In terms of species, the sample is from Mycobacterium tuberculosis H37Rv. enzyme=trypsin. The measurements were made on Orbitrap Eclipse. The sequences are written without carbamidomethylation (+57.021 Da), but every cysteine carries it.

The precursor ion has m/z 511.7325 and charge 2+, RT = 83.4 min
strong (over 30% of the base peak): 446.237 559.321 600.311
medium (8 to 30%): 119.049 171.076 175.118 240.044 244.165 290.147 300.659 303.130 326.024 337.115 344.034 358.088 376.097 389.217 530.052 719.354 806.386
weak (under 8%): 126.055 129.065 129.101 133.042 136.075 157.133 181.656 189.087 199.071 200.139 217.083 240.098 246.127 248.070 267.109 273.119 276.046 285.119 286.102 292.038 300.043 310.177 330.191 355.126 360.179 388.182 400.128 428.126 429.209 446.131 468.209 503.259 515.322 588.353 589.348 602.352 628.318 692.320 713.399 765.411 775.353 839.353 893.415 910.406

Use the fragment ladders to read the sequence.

Precursor at m/z 511.7325 and 2+, hence neutral mass 1021.450 Da.

y series (read from the C-terminus; start 19.018, water plus a proton):
y1 175.118: +156.100 = R
y2 290.147: +115.029 = D
y3 389.217: +99.070 = V
y4 446.237: +57.020 = G
y5 559.321: +113.084 = L/I
y6 719.354: +160.033 = C(+57.02)
y7 806.386: +87.032 = S
y8 893.415: +87.029 = S
Taking the last y ion from MH+ leaves 129.04 = E

The peptide in the match is ESSCLGVDR, at 1021.450 Da by calculation. The mass differences alone cannot distinguish L from I.

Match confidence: very high
Matched peaks: [(133.042, "C(cam) immonium"), (175.118, "y(1)+"), (189.087, "a(2)+"), (199.071, "b(2)-H2O+"), (217.083, "b(2)+"), (248.070, "internal SC"), (273.119, "y(2)-NH3+"), (286.102, "b(3)-H2O+"), (290.147, "y(2)+"), (360.179, "y(6)++"), (389.217, "y(3)+"), (429.209, "y(4)-NH3+"), (446.131, "b(4)-H2O+"), (446.237, "y(4)+"), (559.321, "y(5)+"), (719.354, "y(6)+"), (806.386, "y(7)+"), (893.415, "y(8)+")]